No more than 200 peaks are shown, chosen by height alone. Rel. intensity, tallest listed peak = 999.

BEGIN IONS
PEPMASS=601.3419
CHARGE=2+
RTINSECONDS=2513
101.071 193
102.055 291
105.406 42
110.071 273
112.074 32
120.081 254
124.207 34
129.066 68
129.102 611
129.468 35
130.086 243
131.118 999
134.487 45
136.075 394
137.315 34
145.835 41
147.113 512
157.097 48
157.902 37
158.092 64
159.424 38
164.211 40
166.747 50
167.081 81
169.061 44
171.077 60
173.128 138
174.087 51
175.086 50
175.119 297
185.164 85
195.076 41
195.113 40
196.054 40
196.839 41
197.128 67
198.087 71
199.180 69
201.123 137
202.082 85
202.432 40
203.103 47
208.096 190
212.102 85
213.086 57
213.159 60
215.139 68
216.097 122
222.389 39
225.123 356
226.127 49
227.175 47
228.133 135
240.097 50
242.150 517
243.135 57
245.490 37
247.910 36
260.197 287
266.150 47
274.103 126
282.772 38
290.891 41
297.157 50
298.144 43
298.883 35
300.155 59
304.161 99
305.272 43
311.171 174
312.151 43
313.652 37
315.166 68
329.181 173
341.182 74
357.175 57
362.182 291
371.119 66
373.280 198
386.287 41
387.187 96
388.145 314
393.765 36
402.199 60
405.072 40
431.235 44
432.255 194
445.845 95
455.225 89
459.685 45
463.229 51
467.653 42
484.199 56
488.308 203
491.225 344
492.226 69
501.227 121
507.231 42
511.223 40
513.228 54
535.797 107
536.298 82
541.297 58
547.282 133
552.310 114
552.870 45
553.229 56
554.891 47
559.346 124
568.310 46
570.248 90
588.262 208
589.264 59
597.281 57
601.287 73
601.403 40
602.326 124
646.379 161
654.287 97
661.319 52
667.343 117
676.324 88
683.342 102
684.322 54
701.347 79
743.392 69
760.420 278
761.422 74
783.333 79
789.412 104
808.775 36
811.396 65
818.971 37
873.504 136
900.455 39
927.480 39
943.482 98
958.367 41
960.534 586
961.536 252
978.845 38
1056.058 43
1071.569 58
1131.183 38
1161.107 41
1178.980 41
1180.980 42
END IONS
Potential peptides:
  LQSLNSADLLK	confident
Modified residues: none
Elemental formula: C52H92N14O18
Explained intensity: 39%
Peak assignments: 101.071 is immonium Q, 129.102 is y1-H2O, 130.086 is y1-NH3, 147.113 is y1, 225.123 is b2-NH3, 226.127 is b2-NH3 isotope, 242.150 is b2, 260.197 is y2, 274.103 is internal SAD, 297.157 is internal SLN-H2O, 300.155 is internal ADL, 311.171 is b3-H2O, 312.151 is b3-NH3, 315.166 is internal SLN, 329.181 is b3, 373.280 is y3, 387.187 is internal SADL, 388.145 is internal NSAD, 402.199 is internal SLNS, 488.308 is y4, 535.797 is y10-H2O 2+, 536.298 is y10-H2O 2+ isotope, 559.346 is y5, 646.379 is y6, 743.392 is y7-NH3, 760.420 is y7, 761.422 is y7 isotope, 811.396 is b8-H2O, 873.504 is y8, 960.534 is y9, 961.536 is y9 isotope, 1071.569 is y10-NH3

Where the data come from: This sample is of Homo sapiens origin. The sample: clinical group: histologically normal; time: adult; material: esophagus; extract: SDS-PAGE gel protein fractionation; method: gel fractionation, LTQ Orbitrap Velos; fraction: 14. Fragment ions were generated by HCD.